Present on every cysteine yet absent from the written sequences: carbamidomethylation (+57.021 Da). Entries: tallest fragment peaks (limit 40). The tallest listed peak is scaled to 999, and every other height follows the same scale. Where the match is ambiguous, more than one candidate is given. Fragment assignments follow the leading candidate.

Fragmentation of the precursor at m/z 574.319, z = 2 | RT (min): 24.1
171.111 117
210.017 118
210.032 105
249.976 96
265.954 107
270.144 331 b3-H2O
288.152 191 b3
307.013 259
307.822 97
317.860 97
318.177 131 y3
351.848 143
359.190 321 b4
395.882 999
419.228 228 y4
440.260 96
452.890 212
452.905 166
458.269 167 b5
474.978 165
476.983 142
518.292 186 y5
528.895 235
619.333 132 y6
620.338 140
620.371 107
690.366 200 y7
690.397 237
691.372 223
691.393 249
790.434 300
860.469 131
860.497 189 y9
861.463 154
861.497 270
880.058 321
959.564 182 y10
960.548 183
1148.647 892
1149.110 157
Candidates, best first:
- TSVAVATVTNGK (very high, 99%)
PTMs: none
Chemical formula: C48H86N14O18
Theoretical neutral mass: 1146.6245 Da
Bonds covered: 8 of 11
Measured neutral mass: 1146.623 Da
Residues the ladder does not order: T1-S2, N10-K12

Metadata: Proteins were cut into peptides with trypsin.